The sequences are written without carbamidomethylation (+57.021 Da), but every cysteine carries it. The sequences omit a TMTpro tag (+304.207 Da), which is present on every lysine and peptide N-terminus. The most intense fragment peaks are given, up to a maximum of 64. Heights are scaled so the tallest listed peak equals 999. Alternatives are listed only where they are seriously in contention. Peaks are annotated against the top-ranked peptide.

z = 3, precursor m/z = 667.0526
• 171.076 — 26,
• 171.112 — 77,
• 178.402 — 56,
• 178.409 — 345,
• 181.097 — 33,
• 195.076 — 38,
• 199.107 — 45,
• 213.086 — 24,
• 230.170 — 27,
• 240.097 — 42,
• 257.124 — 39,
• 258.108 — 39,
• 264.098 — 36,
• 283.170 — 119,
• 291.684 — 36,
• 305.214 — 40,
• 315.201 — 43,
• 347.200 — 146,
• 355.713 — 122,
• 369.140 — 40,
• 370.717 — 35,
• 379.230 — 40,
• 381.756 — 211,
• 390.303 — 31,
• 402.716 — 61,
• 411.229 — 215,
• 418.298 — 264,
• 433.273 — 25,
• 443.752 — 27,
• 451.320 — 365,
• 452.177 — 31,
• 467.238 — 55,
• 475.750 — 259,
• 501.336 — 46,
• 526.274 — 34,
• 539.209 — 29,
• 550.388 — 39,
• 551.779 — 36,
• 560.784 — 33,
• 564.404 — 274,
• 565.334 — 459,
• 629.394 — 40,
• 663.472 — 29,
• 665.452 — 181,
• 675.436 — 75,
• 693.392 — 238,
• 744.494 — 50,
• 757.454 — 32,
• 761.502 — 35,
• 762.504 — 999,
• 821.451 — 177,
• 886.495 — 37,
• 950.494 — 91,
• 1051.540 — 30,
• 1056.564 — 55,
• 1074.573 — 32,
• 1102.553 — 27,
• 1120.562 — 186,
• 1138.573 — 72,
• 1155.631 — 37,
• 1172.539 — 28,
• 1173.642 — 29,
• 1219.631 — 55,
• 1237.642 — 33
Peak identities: 451.320 [y(1)], 564.404 [y(2)], 665.452 [y(3)], 762.504 [y(4)], 381.756 [y(4)^2+], 418.298 [b(1)], 565.334 [b(2)], 693.392 [b(3)], 821.451 [b(4)], 950.494 [b(5)], 1051.540 [b(6)], 1138.573 [b(7)], 1237.642 [b(8)], 744.494 [y(4)-H2O], 501.336 [b(2)-CH4SO], 629.394 [b(3)-CH4SO], 757.454 [b(4)-CH4SO], 886.495 [b(5)-CH4SO], 1074.573 [b(7)-CH4SO], 1120.562 [b(7)-H2O], 1173.642 [b(8)-CH4SO], 1219.631 [b(8)-H2O], 390.303 [a(1)], 171.112 [internal-PT-CO], 181.097 [internal-PT-H2O], 199.107 [internal-PT], 240.097 [internal-QE-H2O], 257.124 [internal-QQ], 258.108 [internal-QE], 305.214 [whole tag]
Assignment: IM[Oxidation]QQETSVPTLK (prob. 99%)
Modifications: oxidation on M2
Chemical formula: C75[13C]14H153N17[15N]4O27S
Matched intensity: 65%
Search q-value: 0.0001
From protein: FMR1-interacting protein NUFIP2 (NUFIP2, Q7Z417)
Location: 244-255
Measured neutral mass: 1998.136 Da
Order taken from the database: none

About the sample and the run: Origin (species): Homo sapiens. The digest was prepared with trypsin. Which instrument and fragmentation? Orbitrap Fusion Lumos and HCD.